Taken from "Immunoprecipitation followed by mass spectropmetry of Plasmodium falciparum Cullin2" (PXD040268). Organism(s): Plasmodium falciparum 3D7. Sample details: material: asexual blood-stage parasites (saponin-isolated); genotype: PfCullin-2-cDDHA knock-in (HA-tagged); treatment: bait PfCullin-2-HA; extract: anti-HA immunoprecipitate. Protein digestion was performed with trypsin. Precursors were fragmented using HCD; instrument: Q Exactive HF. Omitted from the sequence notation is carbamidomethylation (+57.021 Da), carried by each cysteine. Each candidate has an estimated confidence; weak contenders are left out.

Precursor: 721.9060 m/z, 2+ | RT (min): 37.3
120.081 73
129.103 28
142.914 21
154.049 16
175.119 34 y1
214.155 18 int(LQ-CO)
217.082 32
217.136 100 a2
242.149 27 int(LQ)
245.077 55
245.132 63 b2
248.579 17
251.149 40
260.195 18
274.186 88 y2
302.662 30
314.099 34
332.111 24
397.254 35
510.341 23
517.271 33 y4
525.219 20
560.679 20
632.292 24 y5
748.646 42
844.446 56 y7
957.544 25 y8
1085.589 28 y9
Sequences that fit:
1) MLLQILVDQDVR | near certain
Formula: C63H111N17O19S
Backbone bonds with an ion: 8 of 11
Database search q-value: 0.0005
Protein match: Karyopherin beta (PF3D7_0524000, Q8I3M5)
Neutral mass: 1441.797 Da
Stretches of unproven order: M1-L2, L6-V7, Q9-D10